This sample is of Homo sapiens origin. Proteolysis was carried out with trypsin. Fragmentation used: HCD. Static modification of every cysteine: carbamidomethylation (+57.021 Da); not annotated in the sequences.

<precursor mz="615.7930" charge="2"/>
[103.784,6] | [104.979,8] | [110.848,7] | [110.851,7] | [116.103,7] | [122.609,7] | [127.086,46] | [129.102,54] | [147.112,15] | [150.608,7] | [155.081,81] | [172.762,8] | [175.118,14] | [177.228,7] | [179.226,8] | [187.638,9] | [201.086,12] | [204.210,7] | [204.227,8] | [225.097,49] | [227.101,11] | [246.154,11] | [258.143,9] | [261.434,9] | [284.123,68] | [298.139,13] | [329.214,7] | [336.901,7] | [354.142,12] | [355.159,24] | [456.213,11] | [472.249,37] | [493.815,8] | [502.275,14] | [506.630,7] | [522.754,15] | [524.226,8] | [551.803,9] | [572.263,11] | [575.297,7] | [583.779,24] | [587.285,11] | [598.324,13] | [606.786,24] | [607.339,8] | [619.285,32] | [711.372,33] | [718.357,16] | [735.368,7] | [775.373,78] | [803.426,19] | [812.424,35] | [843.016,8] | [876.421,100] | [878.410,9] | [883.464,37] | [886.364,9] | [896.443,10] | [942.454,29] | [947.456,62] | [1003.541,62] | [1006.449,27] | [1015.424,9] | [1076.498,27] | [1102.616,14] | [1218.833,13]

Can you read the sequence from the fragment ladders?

The precursor at m/z 615.7930, charge 2+, has a neutral mass of 1229.571 Da.

y-ion ladder, read starting at the C-terminus, from H2O plus a proton (19.018):
y1 175.118: +156.100 = R
y2 246.154: +71.036 = A
y4 472.249: +226.095 = tentatively E + P, order unknown
y5 619.285: +147.036 = M(+15.99)
y6 718.357: +99.072 = V
y7 775.373: +57.016 = G
y8 876.421: +101.048 = T
y9 947.456: +71.035 = A
y10 1076.498: +129.042 = E
Spacing between the final y ion and MH+: 154.08 = tentatively G + P, order unknown

b series | from N-terminus | start H+ (1.007):
b2 155.081: +154.074 = tentatively G + P, order unknown
b3 284.123: +129.042 = E
b4 355.159: +71.036 = A

Reading, N- to C-terminus: [gap 154.074]EATGVM[Oxidation][gap 226.095]AR (unresolved stretches are given as masses).

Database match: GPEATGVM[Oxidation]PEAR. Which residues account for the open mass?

Gap 154.074 -> GP (154.074)
Gap 226.095 -> PE (226.095)
The whole peptide comes to 1229.571 Da, against 1229.571 measured.

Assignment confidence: confident
Matched peaks: 876.421 -> y8, 155.081 -> b2, 775.373 -> y7, 284.123 -> b3, 947.456 -> y9, 127.086 -> a2, 883.464 -> y9-CH4SO, 472.249 -> y4, 812.424 -> y8-CH4SO, 711.372 -> y7-CH4SO, 619.285 -> y5, 1076.498 -> y10, 355.159 -> b4, 606.786 -> parent-H2O^2, 718.357 -> y6, 175.118 -> y1, 298.139 -> internal PEA, 201.086 -> internal EA, 587.285 -> y11^2, 227.101 -> internal PE, 246.154 -> y2, 258.143 -> internal TGV